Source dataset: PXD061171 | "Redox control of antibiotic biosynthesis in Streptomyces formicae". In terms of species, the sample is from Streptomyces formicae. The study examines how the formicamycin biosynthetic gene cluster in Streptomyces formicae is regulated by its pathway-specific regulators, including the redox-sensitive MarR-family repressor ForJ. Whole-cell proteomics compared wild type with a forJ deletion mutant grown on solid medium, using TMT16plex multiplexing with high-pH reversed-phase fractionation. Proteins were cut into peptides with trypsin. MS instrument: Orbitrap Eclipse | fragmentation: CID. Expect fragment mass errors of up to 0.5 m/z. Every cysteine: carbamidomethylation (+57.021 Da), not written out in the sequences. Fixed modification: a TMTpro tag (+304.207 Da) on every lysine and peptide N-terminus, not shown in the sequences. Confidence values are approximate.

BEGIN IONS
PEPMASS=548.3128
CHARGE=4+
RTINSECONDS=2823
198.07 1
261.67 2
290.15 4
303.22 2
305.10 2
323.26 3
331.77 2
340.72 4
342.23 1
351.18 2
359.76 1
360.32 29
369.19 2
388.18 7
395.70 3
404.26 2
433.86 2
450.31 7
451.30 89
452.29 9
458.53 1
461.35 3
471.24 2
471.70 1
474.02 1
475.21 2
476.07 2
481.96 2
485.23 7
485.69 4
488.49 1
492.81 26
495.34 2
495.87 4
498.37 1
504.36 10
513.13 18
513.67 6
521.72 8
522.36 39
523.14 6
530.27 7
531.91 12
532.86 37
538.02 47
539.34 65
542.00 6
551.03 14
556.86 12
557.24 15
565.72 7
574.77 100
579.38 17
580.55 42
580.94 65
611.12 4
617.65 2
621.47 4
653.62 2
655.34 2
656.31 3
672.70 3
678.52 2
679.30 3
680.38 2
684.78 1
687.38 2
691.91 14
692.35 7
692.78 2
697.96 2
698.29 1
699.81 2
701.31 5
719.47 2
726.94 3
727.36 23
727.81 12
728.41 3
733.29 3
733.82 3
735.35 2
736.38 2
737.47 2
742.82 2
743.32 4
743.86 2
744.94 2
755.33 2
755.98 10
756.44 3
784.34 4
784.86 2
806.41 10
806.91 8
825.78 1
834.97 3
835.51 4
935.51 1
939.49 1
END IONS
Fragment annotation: 451.30 y1 +K | 522.36 y2 +A | 579.38 y3 +G | 737.47 y5 +GT | 580.55 y16(3+) | 691.91 b11(2+) | 727.36 b12(2+) +A | 755.98 b13(2+) +G | 806.41 b14(2+) +T | 538.02 b14(3+) | 834.97 b15(2+) +G | 557.24 b15(3+) | 580.94 b16(3+) +A | 719.47 y5-H2O | 504.36 y2-H2O or b13(3+)
Leading candidate: FGHGTHVASIAAGTGAK - 99%
Modifications: only the fixed ones
Formula: C85[13C]14H158N24[15N]4O27
Monoisotopic mass: 2189.2202 Da
Precursor mass error: +0.8 ppm
Intensity explained: 41%
Source protein: Peptidase S8/S53 domain-containing protein (KY5_5080, A0A291QEW0)
Taxon: Streptomyces formicae
Precursor neutral mass: 2189.222 Da